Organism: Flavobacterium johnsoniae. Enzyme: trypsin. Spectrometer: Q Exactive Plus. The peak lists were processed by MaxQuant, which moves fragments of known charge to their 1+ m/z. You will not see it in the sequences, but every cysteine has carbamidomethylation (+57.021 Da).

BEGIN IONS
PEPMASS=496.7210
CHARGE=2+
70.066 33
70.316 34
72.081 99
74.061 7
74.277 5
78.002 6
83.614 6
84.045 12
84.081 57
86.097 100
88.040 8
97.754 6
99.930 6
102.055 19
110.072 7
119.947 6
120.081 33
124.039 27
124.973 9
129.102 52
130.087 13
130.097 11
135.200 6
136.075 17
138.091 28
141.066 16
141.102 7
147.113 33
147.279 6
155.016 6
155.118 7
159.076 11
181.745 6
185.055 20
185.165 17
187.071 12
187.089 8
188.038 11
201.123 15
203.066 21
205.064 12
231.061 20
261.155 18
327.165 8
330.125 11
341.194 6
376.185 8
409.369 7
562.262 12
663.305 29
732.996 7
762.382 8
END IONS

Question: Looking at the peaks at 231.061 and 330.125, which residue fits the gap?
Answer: For a gap of 99.064, the match is valine (V), with residue mass 99.068.

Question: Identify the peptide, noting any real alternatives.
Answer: DDVTWDNK - almost certain, 99%

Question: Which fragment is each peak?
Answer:
| m/z | ion |
|---|---|
| 72.081 | imm(V) |
| 74.061 | imm(T) |
| 84.081 | imm(K-NH3) |
| 88.040 | a1 |
| 129.102 | y1-H2O |
| 130.087 | y1-NH3 |
| 147.113 | y1 |
| 203.066 | a2 |
| 231.061 | b2 |
| 261.155 | y2 |
| 330.125 | b3 |
| 376.185 | y3 |
| 562.262 | y4 |
| 663.305 | y5 |
| 762.382 | y6 |

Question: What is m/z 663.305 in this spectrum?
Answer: You are looking at y5 at m/z 663.305, which corresponds to the last 5 residues (TWDNK), charge 1+.